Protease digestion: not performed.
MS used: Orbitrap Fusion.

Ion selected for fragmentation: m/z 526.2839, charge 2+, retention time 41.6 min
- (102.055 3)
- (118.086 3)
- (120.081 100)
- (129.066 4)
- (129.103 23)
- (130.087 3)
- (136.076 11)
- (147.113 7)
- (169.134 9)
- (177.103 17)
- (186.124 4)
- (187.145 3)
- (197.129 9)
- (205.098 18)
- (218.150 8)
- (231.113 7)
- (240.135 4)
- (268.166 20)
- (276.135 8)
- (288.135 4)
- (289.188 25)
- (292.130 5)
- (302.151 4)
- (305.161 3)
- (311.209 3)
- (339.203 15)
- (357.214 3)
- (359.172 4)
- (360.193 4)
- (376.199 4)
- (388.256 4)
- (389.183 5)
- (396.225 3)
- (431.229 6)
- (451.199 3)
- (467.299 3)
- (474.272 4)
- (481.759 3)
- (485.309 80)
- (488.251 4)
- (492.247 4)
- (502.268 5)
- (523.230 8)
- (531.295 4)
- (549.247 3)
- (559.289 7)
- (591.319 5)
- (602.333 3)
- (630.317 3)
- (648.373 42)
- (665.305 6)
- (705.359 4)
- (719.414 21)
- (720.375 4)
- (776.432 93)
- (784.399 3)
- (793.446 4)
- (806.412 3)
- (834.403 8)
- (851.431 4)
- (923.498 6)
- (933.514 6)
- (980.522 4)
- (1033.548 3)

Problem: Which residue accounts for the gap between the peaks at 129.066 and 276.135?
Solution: That is a gap of 147.069, so it matches phenylalanine (F) (residue mass 147.068).

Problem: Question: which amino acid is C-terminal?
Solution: Residue: lysine (K).

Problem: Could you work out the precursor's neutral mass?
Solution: Computed: 1050.553 Da. Method: (m/z − 1.00728) × 2.

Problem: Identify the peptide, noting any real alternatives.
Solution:
  AGFGAYPVAAK | 99%

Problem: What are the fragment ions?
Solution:
120.081,imm(F)
129.066,b2
129.103,y1-H2O
130.087,y1-NH3
136.076,imm(Y)
147.113,y1
169.134,int PV-CO
177.103,int GF-CO
197.129,int PV
205.098,int GF
218.150,y2
268.166,int PVA
276.135,b3
289.188,y3
292.130,int GAY
339.203,int PVAA
360.193,int YPV
388.256,y4
389.183,int GAYP
431.229,int AYPV
485.309,y5
549.247,b6-H2O
648.373,y6
719.414,y7
776.432,y8
923.498,y9
980.522,y10

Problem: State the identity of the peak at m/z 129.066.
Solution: The ion at m/z 129.066 is b2, corresponding to the first 2 residues (AG), charge 1+.

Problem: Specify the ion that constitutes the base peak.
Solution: That's imm(F) at m/z 120.081, in other words the immonium ion of phenylalanine.